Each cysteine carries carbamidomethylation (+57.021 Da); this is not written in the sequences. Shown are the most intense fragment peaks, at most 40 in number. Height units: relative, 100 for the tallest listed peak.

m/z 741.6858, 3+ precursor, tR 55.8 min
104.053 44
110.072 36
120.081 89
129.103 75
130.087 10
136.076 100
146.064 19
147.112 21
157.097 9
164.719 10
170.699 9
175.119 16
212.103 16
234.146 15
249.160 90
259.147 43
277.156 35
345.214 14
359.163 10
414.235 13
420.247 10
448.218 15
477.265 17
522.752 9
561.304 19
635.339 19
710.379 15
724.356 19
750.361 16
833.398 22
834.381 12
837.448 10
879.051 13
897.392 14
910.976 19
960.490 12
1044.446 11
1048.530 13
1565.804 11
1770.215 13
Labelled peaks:
y1 +K: 147.112
y2 +S: 234.146
y4 +SV: 420.247
y5 +G: 477.265
y7 +SA: 635.339
y8 +D: 750.361
y9 +M(ox): 897.392
y10 +F: 1044.446
b2 +IY: 277.156
b6: 724.356
b7 +I: 837.448
b9 +PN: 1048.530
y1-H2O: 129.103
y1-NH3: 130.087
y9-CH4SO: 833.398
b2-H2O: 259.147
a2: 249.160
int(PN): 212.103
int(GKDI): 414.235
int(FGKD): 448.218
immonium M: 104.053
immonium F: 120.081
immonium Y: 136.076
Potential peptides:
1. IYFGKDIPNMFM(ox)DSAGSVSK: firm
Calculated monoisotopic mass: 2222.0388 Da
Matched intensity: 74%
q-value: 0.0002
Protein: Erlin-2 (ERLIN2, O94905)
Observed mass: 2222.036 Da
Order taken from the database: I1-Y2, F3-D6, P8-N9, S14-A15, S17-V18

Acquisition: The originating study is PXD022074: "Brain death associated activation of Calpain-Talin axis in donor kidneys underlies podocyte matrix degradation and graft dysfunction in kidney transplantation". The sample was taken from Homo sapiens. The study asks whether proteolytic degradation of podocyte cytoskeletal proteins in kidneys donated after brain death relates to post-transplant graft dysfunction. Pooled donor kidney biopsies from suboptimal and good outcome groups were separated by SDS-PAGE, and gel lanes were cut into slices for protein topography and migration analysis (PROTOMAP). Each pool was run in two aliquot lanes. Recorded for this sample: run type: fraction series; material: kidney cortex biopsy, pooled; fraction: gel slice 15. The digesting enzyme was trypsin. These spectra were measured on Q Exactive HF.